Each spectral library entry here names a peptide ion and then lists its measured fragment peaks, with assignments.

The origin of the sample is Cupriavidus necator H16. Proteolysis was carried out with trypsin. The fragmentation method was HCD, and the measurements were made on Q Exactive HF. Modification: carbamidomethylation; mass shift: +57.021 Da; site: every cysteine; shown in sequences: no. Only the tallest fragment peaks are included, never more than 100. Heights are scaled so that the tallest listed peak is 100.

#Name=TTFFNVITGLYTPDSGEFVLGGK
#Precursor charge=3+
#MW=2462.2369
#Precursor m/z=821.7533
171.113 [3] = int(GL)
175.108 [8] = a2
185.092 [11] = b2-H2O
186.124 [3] = y2-H2O
199.107 [3] = int(TP)
203.103 [10] = b2
204.134 [4] = y2
213.087 [10] = int(PD)
214.119 [3] = int(NV)
215.139 [2] = int(IT)
226.119 [3]
237.123 [6] = int(YT-CO)
254.150 [3] = int(ITG-H2O)
261.156 [17] = y3
262.119 [5] = int(FN)
265.118 [6] = int(YT)
267.149 [4] = int(FF-CO)
272.160 [5] = int(ITG)
295.144 [2] = int(FF)
300.119 [5] = int(PDS)
327.202 [2] = int(NVI)
332.160 [12] = b3-H2O
339.203 [3]
350.171 [4] = b3
357.249 [2]
361.187 [5] = int(FNV)
365.182 [2]
374.240 [17] = y4
409.187 [5] = int(FFN)
435.224 [4] = int(TGLY)
453.739 [3]
467.193 [3]
467.261 [5]
473.308 [8] = y5
480.261 [2]
482.250 [6]
486.183 [6] = int(PDSGE)
508.254 [5] = int(FFNV)
518.261 [2]
520.239 [2]
536.271 [3]
544.274 [6] = y11-H2O++
553.280 [44] = y11++
580.346 [7]
593.272 [2] = b5-H2O
594.253 [3] = b5-NH3
603.803 [12] = y12++
609.300 [3]
611.282 [3] = b5
620.376 [10] = y6
621.388 [2]
633.252 [8] = int(PDSGEF)
649.356 [3]
674.328 [2]
675.313 [3]
676.328 [5] = y13-H2O++
692.341 [6] = b6-H2O
693.325 [6] = b6-NH3
704.322 [3]
710.350 [12] = b6
714.308 [2]
732.320 [9]
749.425 [4] = y7
756.438 [6]
761.394 [3]
778.416 [3]
779.411 [3]
805.433 [2]
806.442 [11] = y8
811.907 [3] = y16-H2O++
812.409 [4] = y16-H2O++ isotope
823.436 [4] = b7
833.366 [3]
845.403 [6]
850.408 [4]
868.447 [3] = y17-H2O++
875.466 [2] = y9-H2O
887.493 [2]
892.493 [3]
893.473 [26] = y9
944.517 [3]
945.486 [4]
946.470 [4]
963.494 [9] = b9-H2O
981.504 [13] = b9
990.543 [2]
1001.536 [8]
1008.500 [21] = y10
1047.559 [10]
1065.550 [2]
1076.578 [5] = b10-H2O
1087.542 [5] = y11-H2O
1094.589 [9] = b10
1105.553 [100] = y11
1206.600 [20] = y12
1351.653 [7] = y13-H2O
1369.665 [10] = y13
1521.757 [2] = y15-H2O
1522.762 [2] = y15-H2O isotope
1622.811 [3] = y16-H2O
Confidence: 99%

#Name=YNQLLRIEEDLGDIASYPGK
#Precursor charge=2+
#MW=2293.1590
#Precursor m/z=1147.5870
173.092 [2]
186.124 [2] = y2-H2O
204.134 [11] = y2
209.441 [2]
209.454 [1]
216.098 [1]
254.150 [1]
278.113 [1] = b2
283.176 [7] = y3-H2O
286.140 [1] = int(DLG)
301.187 [100] = y3
329.182 [1]
401.167 [1] = int(DLGD)
406.172 [2] = b3
416.214 [1]
446.239 [2] = y4-H2O
464.250 [17] = y4
519.258 [1] = b4
551.282 [10] = y5
579.278 [2]
622.319 [8] = y6
637.822 [2] = b10++
680.368 [1]
694.365 [2] = b11++
735.404 [9] = y7
771.383 [2] = b13-H2O++
771.884 [2] = b13-H2O++ isotope
780.388 [17] = b13++
788.441 [3] = b6
822.934 [2]
836.931 [3] = b14++
850.427 [1] = y8
863.935 [2] = b15-NH3++
872.447 [1] = b15++
872.952 [2] = b15++ isotope
901.528 [2] = b7
906.961 [2] = b16-H2O++
907.456 [5] = y9
916.474 [1]
969.969 [3]
1020.539 [6] = y10
1030.568 [5] = b8
1043.499 [1]
1135.558 [2] = y11
1138.583 [5] = prec-H2O++
1139.081 [9] = prec-NH3++
1158.540 [1]
1159.614 [5] = b9
1194.562 [2]
1264.606 [2] = y12
1274.639 [16] = b10
1276.098 [1]
1354.743 [2]
1387.724 [5] = b11
1393.640 [1] = y13
1444.750 [2] = b12
1506.724 [1] = y14
1507.736 [2] = y14 isotope
1542.761 [1]
1559.770 [23] = b13
1672.859 [6] = b14
1715.907 [2] = a15
1743.892 [10] = b15
1802.931 [1] = a16
1812.916 [5] = b16-H2O
1830.925 [9] = b16
1948.985 [1]
1963.978 [1]
1964.992 [2]
1965.993 [14] = a17
1975.981 [4] = b17-H2O
1993.989 [35] = b17
Confidence: 99%

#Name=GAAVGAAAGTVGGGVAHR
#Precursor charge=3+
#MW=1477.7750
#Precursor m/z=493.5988
102.068 [4]
127.087 [6]
129.066 [41] = b2
129.102 [4] = int(VG-CO)
133.086 [9]
143.081 [5] = int(AA)
143.118 [23] = int(AV-CO)
155.082 [34]
157.097 [4] = int(VG)
171.113 [5] = int(AV)
173.129 [3]
175.119 [16] = y1
177.112 [2]
183.113 [2]
186.087 [2]
193.134 [6]
197.129 [2]
200.103 [100] = b3
211.261 [2]
211.273 [7]
211.294 [2]
211.303 [2]
212.103 [4] = int(AGT-H2O)
226.119 [4]
228.135 [11] = int(AVG)
230.113 [4] = int(AGT)
240.135 [4]
242.150 [2] = int(AAV)
243.146 [8]
254.150 [7]
257.125 [10]
271.141 [14] = int(GAAA)
271.177 [23] = a4
283.140 [5]
283.176 [4]
299.171 [13] = b4
300.168 [2]
301.151 [2] = int(AAGT)
311.171 [7]
320.170 [3]
325.187 [5]
327.177 [6] = y7++
328.161 [7]
340.838 [4]
342.214 [2]
353.181 [2]
354.177 [2]
370.208 [2]
375.199 [6]
376.711 [5] = y8++
382.208 [7]
383.215 [11] = y3
411.199 [11]
427.234 [7] = b6
429.209 [4]
439.229 [2]
441.730 [5]
446.741 [5] = y10-H2O++
450.242 [2]
453.245 [4]
455.747 [8] = y10++
465.247 [2]
475.229 [3]
476.242 [7]
482.258 [7] = y11-H2O++
491.266 [12] = y11++
503.256 [8]
507.749 [4]
510.267 [13]
517.778 [5] = y12-H2O++
521.744 [7]
526.784 [8] = y12++
528.278 [4]
539.304 [6] = y5
551.265 [15]
553.294 [2] = y13-H2O++
556.256 [13]
562.300 [4] = y13++
565.261 [16]
581.303 [2]
581.808 [9] = y14-H2O++
590.813 [21] = y14++
596.327 [19] = y6
600.798 [10]
614.795 [8]
616.342 [12]
623.310 [3]
640.348 [4] = y15++
653.348 [100] = y7
675.865 [3] = y16++
678.825 [10]
709.364 [2] = b10-H2O
727.372 [7] = b10
744.399 [12]
752.416 [32] = y8
853.464 [15] = y9
892.475 [5] = y10-H2O
910.486 [42] = y10
981.521 [12] = y11
1052.563 [2] = y12
Confidence: 99%